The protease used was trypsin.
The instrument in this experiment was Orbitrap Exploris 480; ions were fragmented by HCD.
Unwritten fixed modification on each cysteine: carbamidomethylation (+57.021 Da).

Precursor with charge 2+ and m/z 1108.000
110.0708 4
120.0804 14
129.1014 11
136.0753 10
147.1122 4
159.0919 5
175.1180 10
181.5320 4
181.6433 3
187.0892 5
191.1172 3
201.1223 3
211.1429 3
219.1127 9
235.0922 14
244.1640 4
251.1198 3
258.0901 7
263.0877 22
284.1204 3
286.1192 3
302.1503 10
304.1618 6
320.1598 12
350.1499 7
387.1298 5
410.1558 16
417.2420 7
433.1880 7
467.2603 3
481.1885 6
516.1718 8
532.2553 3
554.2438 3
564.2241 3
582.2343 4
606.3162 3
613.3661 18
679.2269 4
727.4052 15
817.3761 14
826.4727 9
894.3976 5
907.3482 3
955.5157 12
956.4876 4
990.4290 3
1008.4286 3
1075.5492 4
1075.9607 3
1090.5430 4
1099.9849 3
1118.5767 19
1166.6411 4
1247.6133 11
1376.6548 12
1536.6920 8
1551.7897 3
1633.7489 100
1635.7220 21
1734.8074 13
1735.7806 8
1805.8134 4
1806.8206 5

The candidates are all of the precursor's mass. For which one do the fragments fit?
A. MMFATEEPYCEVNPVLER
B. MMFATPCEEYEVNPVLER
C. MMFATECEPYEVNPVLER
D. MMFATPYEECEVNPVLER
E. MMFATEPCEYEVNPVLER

Candidate B.

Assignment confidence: very strong
Annotation: 175.1180: y1; 304.1618: y2; 417.2420: y3; 613.3661: y5; 727.4052: y6; 826.4727: y7; 955.5157: y8; 1118.5767: y9; 1247.6133: y10; 1376.6548: y11; 1536.6920: y12; 1633.7489: y13; 817.3761: y13²⁺; 1734.8074: y14; 1805.8134: y15; 263.0877: b2; 410.1558: b3; 481.1885: b4; 582.2343: b5; 894.3976: y15-H2O²⁺; 564.2241: b5-H2O; 235.0922: a2; 554.2438: a5; 191.1172: int FA-CO; 219.1127: int FA; 258.0901: int PC; 302.1503: int FAT-H2O; 320.1598: int FAT; 350.1499: int MFA; 387.1298: int PCE; 516.1718: int PCEE; 120.0804: imm. F; 136.0753: imm. Y; 1806.8206: y15+i